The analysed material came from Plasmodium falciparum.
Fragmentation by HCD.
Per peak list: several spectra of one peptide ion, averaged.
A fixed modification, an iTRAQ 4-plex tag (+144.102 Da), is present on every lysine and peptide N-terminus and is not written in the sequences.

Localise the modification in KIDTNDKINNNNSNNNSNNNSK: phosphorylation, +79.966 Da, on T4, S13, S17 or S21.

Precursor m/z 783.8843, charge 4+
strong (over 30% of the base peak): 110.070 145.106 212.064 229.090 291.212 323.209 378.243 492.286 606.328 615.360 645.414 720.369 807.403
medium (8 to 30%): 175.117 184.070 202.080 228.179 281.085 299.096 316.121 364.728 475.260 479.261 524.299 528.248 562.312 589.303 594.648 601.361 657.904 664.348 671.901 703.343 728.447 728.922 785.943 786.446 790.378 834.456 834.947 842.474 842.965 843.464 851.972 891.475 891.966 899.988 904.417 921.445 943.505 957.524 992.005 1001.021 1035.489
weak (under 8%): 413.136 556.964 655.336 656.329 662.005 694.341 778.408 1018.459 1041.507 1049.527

The modification lies on T4, hence KIDT(+79.97)NDKINNNNSNNNSNNNSK. The fragment evidence, b(7)++ at 664.348, b(10)++ at 834.947 and b(11)++ at 891.966, agrees with T4 but not with S13. Modification at T4 explains y(6) at 807.403, b(11)++ at 891.966 and y(7) at 921.445; modification at S17 does not. Supporting ion data: y(2) at 378.243, y(5) at 720.369 and y(6) at 807.403. Fit: T4, not S21.

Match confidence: 99%
Peak identities: 145.106 (tag ion), 184.070 (internal NS-H2O), 202.080 (internal NS), 229.090 (internal NN), 291.212 (y(1)), 316.121 (internal NNS), 323.209 (b(3)++), 364.728 (b(4)-H3PO4++), 378.243 (y(2)), 475.260 (y(3)-NH3), 479.261 (b(6)-H3PO4++), 492.286 (y(3)), 528.248 (b(6)++), 556.964 (b(10)+++), 589.303 (y(4)-NH3), 606.328 (y(4)), 615.360 (b(7)-H3PO4++), 645.414 (b(3)), 655.336 (b(7)-H2O++), 662.005 (b(13)+++), 664.348 (b(7)++), 671.901 (b(8)-H3PO4++), 703.343 (y(5)-NH3), 720.369 (y(5)), 728.447 (b(4)-H3PO4), 728.922 (b(9)-H3PO4++), 785.943 (b(10)-H3PO4++), 786.446 (b(10)-H3PO4++ M+1), 790.378 (y(6)-NH3), 807.403 (y(6)), 834.947 (b(10)++), 842.474 (b(5)-H3PO4), 842.965 (b(11)-H3PO4++), 843.464 (b(11)-H3PO4++ M+1), 891.966 (b(11)++), 899.988 (b(12)-H3PO4++), 904.417 (y(7)-NH3), 921.445 (y(7)), 943.505 (b(13)-H3PO4++), 957.524 (b(6)-H3PO4), 1018.459 (y(8)-NH3), 1035.489 (y(8)), 1049.527 (b(14)++)